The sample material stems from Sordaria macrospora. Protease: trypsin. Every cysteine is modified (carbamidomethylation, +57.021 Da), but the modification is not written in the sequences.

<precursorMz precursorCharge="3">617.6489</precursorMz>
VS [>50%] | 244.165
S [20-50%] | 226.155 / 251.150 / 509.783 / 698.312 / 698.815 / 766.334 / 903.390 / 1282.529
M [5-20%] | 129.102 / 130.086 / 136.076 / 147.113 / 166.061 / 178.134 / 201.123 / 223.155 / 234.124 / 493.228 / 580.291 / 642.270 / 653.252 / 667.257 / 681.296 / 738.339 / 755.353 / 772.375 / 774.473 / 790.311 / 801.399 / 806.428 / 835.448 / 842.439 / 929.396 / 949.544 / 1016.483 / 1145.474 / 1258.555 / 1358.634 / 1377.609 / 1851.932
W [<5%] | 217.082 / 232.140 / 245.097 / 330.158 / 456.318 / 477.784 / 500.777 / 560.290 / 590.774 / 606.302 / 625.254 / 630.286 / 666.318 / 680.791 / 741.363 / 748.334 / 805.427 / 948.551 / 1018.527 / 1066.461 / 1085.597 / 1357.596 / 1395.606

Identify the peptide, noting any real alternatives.
1) LHGDDEVHLYTDLVPK 99%

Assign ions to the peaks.
129.102 [y1-H2O], 130.086 [y1-NH3], 136.076 [immonium Y], 147.113 [y1], 217.082 [int(TD)], 223.155 [a2], 226.155 [y2-H2O], 244.165 [y2], 251.150 [b2], 456.318 [y4], 493.228 [int(LYTD)], 667.257 [b6], 698.312 [b12++], 738.339 [a7], 748.334 [b7-H2O], 766.334 [b7], 772.375 [y13++], 835.448 [y7], 903.390 [b8], 948.551 [y8], 1016.483 [b9], 1085.597 [y9], 1377.609 [b12-H2O], 1395.606 [b12]

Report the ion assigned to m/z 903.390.
At m/z 903.390: b8, corresponding to the first 8 residues (LHGDDEVH), charge 1+.